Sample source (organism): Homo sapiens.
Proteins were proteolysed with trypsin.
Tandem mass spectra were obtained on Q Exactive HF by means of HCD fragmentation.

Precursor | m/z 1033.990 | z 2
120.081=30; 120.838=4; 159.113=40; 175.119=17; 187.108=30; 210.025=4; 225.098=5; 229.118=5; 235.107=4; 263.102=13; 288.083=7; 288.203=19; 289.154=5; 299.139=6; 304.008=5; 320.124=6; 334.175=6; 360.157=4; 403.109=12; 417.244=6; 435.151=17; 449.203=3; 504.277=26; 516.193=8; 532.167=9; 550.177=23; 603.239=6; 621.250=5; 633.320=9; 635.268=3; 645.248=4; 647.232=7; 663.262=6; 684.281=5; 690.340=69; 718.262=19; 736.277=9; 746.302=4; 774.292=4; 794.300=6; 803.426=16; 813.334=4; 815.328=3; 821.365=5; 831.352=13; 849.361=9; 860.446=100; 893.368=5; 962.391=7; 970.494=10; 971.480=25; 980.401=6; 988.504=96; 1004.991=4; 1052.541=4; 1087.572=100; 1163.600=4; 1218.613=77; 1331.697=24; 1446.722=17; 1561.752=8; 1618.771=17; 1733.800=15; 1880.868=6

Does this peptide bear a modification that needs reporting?
No modification to report.

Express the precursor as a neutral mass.
Computed: 2065.965 Da. Method: (m/z − 1.00728) × 2.

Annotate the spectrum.
mz,ion
175.119,y1 +R
288.203,y2 +L
417.244,y3 +E
504.277,y4 +S
633.320,y5 +E
690.340,y6 +G
803.426,y7 +L
860.446,y8 +G
988.504,y9 +Q
1087.572,y10 +V
1218.613,y11 +M
1331.697,y12 +L
1446.722,y13 +D
1561.752,y14 +D
1618.771,y15 +G
1733.800,y16 +D
1880.868,y17 +F
187.108,b2 +SV
334.175,b3 +F
449.203,b4 +D
621.250,b6 +GD
736.277,b7 +D
849.361,b8 +L
980.401,b9 +M
970.494,y9-H2O
971.480,y9-NH3
603.239,b6-H2O
718.262,b7-H2O
831.352,b8-H2O
962.391,b9-H2O
159.113,a2
821.365,a8
229.118,int(DL)
235.107,int(FD-CO)
263.102,int(FD)
288.083,int(DGD)
320.124,int(FDG)
360.157,int(DLM)
403.109,int(DGDD)
435.151,int(FDGD)
120.081,immonium F

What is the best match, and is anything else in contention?
SVFDGDDLMVQGLGESELR - high, 99%

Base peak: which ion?
m/z 860.446 represents y8, namely the last 8 residues (GLGESELR), charge 1+.

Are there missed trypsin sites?
Zero.

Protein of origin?
NACHT, LRR and PYD domains-containing protein 5 (NLRP5, P59047), residues 544 to 562.

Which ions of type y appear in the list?
y1, y2, y3, y4, y5, y6, y7, y8, y9, y10, y11, y12, y13, y14, y15, y16 and y17.